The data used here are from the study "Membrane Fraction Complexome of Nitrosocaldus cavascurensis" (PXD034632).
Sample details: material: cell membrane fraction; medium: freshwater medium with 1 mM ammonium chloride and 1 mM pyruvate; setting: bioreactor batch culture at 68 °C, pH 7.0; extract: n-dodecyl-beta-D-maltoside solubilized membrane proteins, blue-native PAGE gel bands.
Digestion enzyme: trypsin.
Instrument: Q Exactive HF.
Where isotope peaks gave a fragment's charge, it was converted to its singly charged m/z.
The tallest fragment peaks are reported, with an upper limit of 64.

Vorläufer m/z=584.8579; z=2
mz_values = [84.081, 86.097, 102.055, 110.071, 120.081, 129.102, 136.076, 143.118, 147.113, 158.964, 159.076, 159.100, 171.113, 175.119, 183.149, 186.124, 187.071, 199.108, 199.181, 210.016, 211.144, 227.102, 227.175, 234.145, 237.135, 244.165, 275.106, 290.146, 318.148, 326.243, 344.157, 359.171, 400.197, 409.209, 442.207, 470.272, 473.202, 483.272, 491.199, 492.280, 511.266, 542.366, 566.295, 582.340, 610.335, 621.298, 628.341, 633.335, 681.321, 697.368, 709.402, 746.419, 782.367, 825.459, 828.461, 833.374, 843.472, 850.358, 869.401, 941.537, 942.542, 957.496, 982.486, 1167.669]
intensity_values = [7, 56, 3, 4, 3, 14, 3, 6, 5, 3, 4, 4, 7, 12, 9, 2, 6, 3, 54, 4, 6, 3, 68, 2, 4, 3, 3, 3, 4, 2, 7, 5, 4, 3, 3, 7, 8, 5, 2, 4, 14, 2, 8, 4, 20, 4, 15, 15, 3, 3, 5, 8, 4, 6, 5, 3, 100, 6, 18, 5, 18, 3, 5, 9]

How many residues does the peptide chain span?
Peptide length = 10 residues.

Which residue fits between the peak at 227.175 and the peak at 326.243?
Between the peaks lies a gap of 99.068, matching valine (V), for which the residue mass is 99.068.

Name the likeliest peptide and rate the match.
1) LIVPIYHVSK (confidence 99%)

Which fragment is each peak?
immonium K-NH3 at 84.081; immonium L/I at 86.097; immonium H at 110.071; y1-H2O at 129.102; immonium Y at 136.076; y1 at 147.113; internal PI-CO at 183.149; a2 at 199.181; internal PI at 211.144; b2 at 227.175; y2 at 234.145; internal HV at 237.135; b3 at 326.243; internal YHV at 400.197; y4 at 470.272; internal PIYH at 511.266; internal PIYHV at 610.335; y5 at 633.335; internal PIYHVS at 697.368; y6 at 746.419; y7-H2O at 825.459; y7 at 843.472; y8 at 942.542

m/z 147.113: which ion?
Peak m/z 147.113 -> y1: the last residue (K), charge 1+.

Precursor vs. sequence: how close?
The m/z calculates to 584.8581, so the error is -0.3 ppm.

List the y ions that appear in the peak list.
y1, y2, y4, y5, y6, y7 and y8.

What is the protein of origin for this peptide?
Putative glycosyltransferase family 2 (NCAV_1082, A0A2K5ARM8), residues 299 to 308.